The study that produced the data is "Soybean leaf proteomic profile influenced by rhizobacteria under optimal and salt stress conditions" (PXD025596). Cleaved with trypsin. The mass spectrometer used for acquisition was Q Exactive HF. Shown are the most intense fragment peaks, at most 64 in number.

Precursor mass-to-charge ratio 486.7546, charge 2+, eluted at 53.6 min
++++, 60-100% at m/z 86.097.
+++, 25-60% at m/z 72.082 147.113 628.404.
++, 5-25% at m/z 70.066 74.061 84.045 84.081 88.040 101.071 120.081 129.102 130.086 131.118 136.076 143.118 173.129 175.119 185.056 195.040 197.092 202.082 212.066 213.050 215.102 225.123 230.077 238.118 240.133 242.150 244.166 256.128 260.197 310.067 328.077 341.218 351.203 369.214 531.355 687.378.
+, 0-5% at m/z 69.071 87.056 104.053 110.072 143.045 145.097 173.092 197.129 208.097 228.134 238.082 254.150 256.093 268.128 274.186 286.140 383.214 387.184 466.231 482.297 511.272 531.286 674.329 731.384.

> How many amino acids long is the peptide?
Residues: 9.

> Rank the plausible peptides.
DNDPGTIIK (prob. 99%)

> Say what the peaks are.
147.11 y1, 260.20 y2, 531.36 y5, 628.40 y6, 230.08 b2, 129.10 y1-18, 130.09 y1-17, 212.07 b2-18, 213.05 b2-17, 328.08 b3-17, 88.04 a1, 202.08 a2, 238.12 int. PGT-18, 256.13 int. PGT, 369.21 int. PGTI, 482.30 int. PGTII, 70.07 immonium P, 74.06 immonium T, 84.08 immonium K-17, 86.10 immonium L/I, 87.06 immonium N